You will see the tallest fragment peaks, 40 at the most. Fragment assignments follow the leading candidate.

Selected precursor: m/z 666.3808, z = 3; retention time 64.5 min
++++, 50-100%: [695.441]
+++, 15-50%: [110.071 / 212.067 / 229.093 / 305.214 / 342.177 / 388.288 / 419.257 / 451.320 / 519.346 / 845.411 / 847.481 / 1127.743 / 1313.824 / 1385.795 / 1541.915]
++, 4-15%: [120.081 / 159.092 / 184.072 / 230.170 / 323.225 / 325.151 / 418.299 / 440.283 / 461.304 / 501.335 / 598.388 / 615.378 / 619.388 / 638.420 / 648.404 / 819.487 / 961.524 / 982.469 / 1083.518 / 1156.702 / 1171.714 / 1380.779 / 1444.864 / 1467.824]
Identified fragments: 451.320 y1 +K(+304.21), 598.388 y2 +F, 695.441 y3 +P, 1127.743 y4 +K(+304.21), 1313.824 y5 +W, 1444.864 y6 +M, 1541.915 y7 +P, 229.093 b2 +NN, 342.177 b3 +L, 212.067 b2-NH3, 325.151 b3-NH3, 619.388 internal WK(+304.21), 847.481 internal PMWK(+304.21), 120.081 Imm-F, 159.092 Imm-W, 305.214 cleaved tag
Interpretation: NNLNPMWK(+304.21)PFK(+304.21), 99%
Mods: a TMTpro tag on K8 and a TMTpro tag on K11
Chemical formula: C81[13C]14H147N19[15N]4O21S
Error: -0.4 ppm
Bond coverage: 9 of 10
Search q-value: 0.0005
Protein's organism: Rattus norvegicus

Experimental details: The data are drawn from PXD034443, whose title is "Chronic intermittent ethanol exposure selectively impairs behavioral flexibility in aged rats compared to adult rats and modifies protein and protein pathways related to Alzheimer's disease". This sample is of Rattus norvegicus origin. The sample: material: hippocampus; time: young adult (8 weeks old at start); tmt mix: ethanol gavage and water gavage rats; fraction: 18. Peptides were produced with trypsin as the protease. The instrument was Q Exactive HF.